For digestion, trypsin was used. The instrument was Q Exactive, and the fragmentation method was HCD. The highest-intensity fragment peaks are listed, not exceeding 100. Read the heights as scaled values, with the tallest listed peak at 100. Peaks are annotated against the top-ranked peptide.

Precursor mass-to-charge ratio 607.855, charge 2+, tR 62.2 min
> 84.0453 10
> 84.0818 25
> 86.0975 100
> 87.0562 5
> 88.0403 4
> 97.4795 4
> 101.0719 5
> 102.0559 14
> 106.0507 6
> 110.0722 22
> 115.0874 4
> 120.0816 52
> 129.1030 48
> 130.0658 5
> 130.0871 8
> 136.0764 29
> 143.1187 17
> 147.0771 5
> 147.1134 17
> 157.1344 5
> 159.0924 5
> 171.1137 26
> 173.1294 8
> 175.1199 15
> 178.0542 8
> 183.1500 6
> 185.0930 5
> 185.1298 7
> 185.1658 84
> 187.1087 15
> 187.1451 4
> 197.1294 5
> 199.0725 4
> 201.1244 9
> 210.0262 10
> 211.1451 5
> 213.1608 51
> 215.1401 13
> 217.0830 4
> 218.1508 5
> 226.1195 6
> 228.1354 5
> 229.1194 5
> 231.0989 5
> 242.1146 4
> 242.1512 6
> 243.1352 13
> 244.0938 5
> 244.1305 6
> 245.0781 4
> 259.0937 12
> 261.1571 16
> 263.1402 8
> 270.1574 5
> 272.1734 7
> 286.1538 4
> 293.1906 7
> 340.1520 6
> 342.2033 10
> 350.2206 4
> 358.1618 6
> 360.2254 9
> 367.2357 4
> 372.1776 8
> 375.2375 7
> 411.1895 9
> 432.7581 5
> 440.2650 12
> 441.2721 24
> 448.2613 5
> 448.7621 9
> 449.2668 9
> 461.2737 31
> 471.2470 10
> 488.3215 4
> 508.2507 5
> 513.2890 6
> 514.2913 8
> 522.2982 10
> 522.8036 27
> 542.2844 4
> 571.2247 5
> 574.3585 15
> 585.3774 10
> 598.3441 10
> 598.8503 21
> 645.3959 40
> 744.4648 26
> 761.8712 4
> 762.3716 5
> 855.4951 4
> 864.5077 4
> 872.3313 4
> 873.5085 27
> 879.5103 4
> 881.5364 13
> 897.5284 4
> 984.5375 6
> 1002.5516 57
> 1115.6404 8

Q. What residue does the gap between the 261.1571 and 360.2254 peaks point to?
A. Between the peaks lies a gap of 99.0683, matching valine (V), for which the residue mass is 99.0684.

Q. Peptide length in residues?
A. Residues: 11.

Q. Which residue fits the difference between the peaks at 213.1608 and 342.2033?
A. Taking the difference yields 129.0425, in agreement with glutamate (E), residue mass 129.0426.

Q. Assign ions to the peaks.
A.
84.0453: E-H2O immonium
84.0818: K-NH3 immonium
86.0975: L/I immonium
87.0562: N immonium
102.0559: E immonium
129.1030: y1-H2O
130.0871: y1-NH3
143.1187: int VA-CO
147.1134: y1
157.1344: int AI-CO
171.1137: int VA
173.1294: int TV-CO
185.1298: int AI
185.1658: a2
187.1451: int IT-CO
197.1294: int IT-H2O
201.1244: int TV
213.1608: b2
215.1401: int IT
229.1194: int EV
231.0989: int EE-CO
243.1352: int LE
244.1305: y2-NH3
259.0937: int EE
261.1571: y2
340.1520: int EEV-H2O
342.2033: b3
358.1618: int EEV
360.2254: y3
372.1776: int LEE
461.2737: y4
471.2470: b4
574.3585: y5
598.8503: precursor-H2O++
645.3959: y6
744.4648: y7
873.5085: y8
984.5375: y9-H2O
1002.5516: y9
1115.6404: y10

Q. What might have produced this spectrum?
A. VLEEVAITVNK
ID confidence: confident

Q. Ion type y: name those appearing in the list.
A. y1, y2, y3, y4, y5, y6, y7, y8, y9 and y10.